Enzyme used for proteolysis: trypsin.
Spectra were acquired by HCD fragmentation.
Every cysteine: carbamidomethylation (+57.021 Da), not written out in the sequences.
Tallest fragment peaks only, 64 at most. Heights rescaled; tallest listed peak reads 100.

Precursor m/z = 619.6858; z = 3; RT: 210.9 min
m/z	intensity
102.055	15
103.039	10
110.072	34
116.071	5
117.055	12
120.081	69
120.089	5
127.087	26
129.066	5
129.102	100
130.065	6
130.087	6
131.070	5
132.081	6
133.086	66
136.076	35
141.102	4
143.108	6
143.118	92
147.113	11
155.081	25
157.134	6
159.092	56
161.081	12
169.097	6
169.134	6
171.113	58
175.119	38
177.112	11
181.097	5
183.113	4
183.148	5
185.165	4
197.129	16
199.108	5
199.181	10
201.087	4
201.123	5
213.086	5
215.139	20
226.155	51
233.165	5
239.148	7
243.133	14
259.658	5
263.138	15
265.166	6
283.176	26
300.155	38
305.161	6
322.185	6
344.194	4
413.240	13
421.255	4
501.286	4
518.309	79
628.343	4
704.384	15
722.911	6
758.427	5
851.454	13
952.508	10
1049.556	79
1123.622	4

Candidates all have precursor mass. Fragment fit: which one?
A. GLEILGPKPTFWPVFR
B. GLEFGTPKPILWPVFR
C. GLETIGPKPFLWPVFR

Candidate A, GLEILGPKPTFWPVFR.

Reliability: almost certain, 99%
Annotation: 102.06 imm(E), 120.08 imm(F), 127.09 int(GP-CO), 143.12 a2, 155.08 int(GP), 159.09 imm(W), 169.13 int(PV-CO), 171.11 b2, 175.12 y1, 181.10 int(PT-H2O), 197.13 int(PV), 199.11 int(PT), 215.14 int(LE-CO), 226.16 int(PK), 243.13 int(LE), 259.66 y4++, 283.18 int(GPK), 300.16 b3, 305.16 y2-NH3, 322.19 y2, 344.19 int(PVF), 413.24 b4, 421.26 y3, 501.29 y4-NH3, 518.31 y4, 704.38 y5, 722.91 y12++, 851.45 y6, 952.51 y7, 1049.56 y8